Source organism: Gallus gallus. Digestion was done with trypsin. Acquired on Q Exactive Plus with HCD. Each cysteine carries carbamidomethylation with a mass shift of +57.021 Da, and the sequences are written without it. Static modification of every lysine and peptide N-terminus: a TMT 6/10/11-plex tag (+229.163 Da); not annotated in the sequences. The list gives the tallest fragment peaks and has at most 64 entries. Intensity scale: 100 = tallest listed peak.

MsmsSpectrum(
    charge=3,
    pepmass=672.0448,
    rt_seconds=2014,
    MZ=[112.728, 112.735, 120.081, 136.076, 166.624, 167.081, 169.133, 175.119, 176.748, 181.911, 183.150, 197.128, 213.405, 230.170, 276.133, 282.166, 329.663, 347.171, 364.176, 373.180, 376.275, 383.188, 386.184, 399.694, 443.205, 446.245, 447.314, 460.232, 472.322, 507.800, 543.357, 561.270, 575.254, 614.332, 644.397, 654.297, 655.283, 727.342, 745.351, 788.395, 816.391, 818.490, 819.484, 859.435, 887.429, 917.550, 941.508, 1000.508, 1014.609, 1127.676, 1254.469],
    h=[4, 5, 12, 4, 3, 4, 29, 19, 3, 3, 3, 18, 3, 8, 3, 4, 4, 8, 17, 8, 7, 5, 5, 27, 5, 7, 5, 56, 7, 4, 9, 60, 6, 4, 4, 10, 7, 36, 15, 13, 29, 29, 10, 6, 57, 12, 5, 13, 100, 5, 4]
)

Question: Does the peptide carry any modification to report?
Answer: No reportable modification.

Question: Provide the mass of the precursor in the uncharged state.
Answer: Computed: 2013.113 Da. Method: (m/z − 1.00728) × 3.

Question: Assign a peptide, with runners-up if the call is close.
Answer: SEDPSAALPVFQAALLR
Est. probability: 99%

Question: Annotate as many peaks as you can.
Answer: 175.119 -> y1; 472.322 -> y4; 543.357 -> y5; 818.490 -> y7; 917.550 -> y8; 1014.609 -> y9; 507.800 -> y9²⁺; 1127.676 -> y10; 446.245 -> b2; 561.270 -> b3; 745.351 -> b5; 816.391 -> b6; 887.429 -> b7; 1000.508 -> b8; 727.342 -> b5-H2O; 788.395 -> a6; 859.435 -> a7; 169.133 -> int(PV-CO); 197.128 -> int(PV); 276.133 -> int(FQ); 347.171 -> int(FQA); 120.081 -> Imm-F; 230.170 -> tag ion

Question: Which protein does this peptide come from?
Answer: Centrosomal protein 170 (CEP170, A0A8V0Y6Y2), residues 348 to 364 (shared; other genes: 1).